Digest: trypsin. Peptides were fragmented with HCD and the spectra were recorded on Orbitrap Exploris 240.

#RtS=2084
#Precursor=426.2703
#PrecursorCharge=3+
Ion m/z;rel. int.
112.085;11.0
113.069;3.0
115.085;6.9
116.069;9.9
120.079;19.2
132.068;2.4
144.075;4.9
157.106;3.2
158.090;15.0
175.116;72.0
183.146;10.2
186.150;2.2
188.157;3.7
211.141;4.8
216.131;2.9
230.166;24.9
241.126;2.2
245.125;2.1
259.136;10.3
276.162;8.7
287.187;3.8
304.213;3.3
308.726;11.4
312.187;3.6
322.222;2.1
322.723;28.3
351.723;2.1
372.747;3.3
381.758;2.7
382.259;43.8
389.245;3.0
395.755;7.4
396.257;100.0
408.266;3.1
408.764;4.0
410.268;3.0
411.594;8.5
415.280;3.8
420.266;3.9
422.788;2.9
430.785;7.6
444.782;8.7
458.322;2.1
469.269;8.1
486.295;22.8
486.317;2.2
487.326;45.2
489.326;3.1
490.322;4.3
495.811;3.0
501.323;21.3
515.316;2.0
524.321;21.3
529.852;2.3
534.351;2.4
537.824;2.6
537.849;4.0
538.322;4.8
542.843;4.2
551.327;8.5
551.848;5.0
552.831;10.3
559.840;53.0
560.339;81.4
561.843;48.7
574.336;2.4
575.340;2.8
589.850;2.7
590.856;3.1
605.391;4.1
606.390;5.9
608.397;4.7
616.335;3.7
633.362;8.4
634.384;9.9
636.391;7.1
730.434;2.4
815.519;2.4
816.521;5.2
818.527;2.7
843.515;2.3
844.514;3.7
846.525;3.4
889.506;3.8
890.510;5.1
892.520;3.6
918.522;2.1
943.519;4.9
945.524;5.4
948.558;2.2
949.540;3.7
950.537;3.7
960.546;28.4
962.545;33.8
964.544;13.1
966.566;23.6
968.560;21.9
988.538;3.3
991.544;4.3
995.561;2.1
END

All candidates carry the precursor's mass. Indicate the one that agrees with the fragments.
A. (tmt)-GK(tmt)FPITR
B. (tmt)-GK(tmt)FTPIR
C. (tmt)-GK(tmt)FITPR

(tmt)-GK(tmt)FPITR, choice A. Count of matched b and y ions: 12 for A, 8 for B and 8 for C.

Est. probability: 0.99
Peaks accounted for: imm. R-NH3 (112.085) | imm. F (120.079) | y1-H2O (157.106) | y1-NH3 (158.090) | y1 (175.116) | whole tag (230.166) | y2-NH3 (259.136) | y2 (276.162) | b1 (287.187) | internal PIT (312.187) | b2^2 (322.723) | y3 (389.245) | b3^2 (396.257) | p-H2O^3 (420.266) | b4^2 (444.782) | y4-NH3 (469.269) | y4 (486.295) | y6^2 (495.811) | b5^2 (501.323) | b6-H2O^2 (542.843) | b6^2 (551.848) | y5-NH3 (616.335) | y5 (633.362)